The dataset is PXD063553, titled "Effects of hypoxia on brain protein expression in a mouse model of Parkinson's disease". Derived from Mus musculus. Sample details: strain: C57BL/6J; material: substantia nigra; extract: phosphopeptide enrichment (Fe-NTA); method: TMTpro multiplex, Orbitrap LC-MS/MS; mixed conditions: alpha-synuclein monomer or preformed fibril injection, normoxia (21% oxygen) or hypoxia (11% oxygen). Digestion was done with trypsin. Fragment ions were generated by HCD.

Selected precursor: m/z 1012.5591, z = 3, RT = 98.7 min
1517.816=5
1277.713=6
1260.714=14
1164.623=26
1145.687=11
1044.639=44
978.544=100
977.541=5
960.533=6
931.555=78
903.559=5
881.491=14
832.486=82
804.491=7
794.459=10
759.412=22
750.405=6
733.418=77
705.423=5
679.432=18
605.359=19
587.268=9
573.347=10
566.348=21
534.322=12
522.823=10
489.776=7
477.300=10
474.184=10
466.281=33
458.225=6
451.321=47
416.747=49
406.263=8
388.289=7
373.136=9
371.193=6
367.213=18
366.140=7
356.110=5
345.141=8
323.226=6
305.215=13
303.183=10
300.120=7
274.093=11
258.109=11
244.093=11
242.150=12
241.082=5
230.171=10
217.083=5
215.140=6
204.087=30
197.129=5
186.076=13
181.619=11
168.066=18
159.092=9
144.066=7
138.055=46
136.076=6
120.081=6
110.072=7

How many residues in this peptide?
Length: 22 residues.

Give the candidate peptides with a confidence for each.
{"[+304.2071]-TAGAQVVLTDQELQLWPSDLDK[+304.2071]": "very strong"}

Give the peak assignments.
y1 at 451.321, y2 at 566.348, y3 at 679.432, y4 at 794.459, y5 at 881.491, y6 at 978.544, y6^2 at 489.776, y7 at 1164.623, y8 at 1277.713, b1 at 406.263, b2 at 477.300, b3 at 534.322, b4 at 605.359, b5 at 733.418, b6 at 832.486, b7 at 931.555, b8 at 1044.639, b9 at 1145.687, b10 at 1260.714, b12 at 1517.816, y6-18 at 960.533, a5 at 705.423, a6 at 804.491, a7 at 903.559, int LT-18 at 197.129, int LT at 215.140, int TD at 217.083, int LQ at 242.150, int DQ at 244.093, int QE at 258.109, int PSD at 300.120, int TDQ at 345.141, int QEL at 371.193, int DQE at 373.136, int LTDQ at 458.225, int TDQE at 474.184, W immonium at 159.092, tag ion at 305.215

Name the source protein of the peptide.
2',3'-cyclic-nucleotide 3'-phosphodiesterase (Cnp, P16330), residues 294 to 315.

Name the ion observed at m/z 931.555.
For m/z 931.555, the assignment is b7: the first 7 residues (TAGAQVV), charge 1+.

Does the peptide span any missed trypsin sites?
No.

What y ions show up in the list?
y1, y2, y3, y4, y5, y6, y7 and y8.